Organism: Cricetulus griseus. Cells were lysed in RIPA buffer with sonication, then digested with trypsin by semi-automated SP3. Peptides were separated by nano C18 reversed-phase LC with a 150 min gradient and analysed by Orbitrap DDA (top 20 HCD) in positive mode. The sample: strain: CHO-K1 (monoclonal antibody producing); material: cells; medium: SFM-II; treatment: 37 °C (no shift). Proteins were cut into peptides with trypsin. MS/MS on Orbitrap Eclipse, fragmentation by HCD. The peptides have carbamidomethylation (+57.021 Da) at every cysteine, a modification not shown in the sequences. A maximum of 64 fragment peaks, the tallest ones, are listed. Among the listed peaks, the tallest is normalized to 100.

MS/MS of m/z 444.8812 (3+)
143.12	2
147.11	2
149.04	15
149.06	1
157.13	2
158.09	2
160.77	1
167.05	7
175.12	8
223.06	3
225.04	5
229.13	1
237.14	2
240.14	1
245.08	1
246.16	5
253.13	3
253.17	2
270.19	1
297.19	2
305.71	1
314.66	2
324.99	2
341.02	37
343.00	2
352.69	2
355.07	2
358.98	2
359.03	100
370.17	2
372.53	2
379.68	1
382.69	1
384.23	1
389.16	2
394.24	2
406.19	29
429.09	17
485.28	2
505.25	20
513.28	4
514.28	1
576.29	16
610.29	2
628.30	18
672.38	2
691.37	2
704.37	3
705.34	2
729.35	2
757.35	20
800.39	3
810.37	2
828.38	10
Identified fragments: 158.09 y1-NH3, 175.12 y1, 229.13 y2-NH3, 246.16 y2, 253.13 y4²⁺, 253.17 b2-NH3, 270.19 b2, 314.66 b6²⁺, 370.17 b7-H2O²⁺, 384.23 b4, 389.16 y3-NH3, 406.19 y3, 505.25 y4, 513.28 b5, 576.29 y5, 610.29 b6-H2O, 628.30 b6, 705.34 y6, 729.35 a7, 757.35 b7, 800.39 a8, 810.37 b8-H2O, 828.38 b8
Likeliest peptide: LRGGEDEAVCAR (near certain)
Mods: only the fixed ones
Elemental formula: C52H89N19O20S
Monoisotopic mass: 1331.6252 Da
Precursor error: -2.6 ppm
Explained intensity: 41%
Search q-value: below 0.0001
Residues whose order the peaks leave open: L1-R2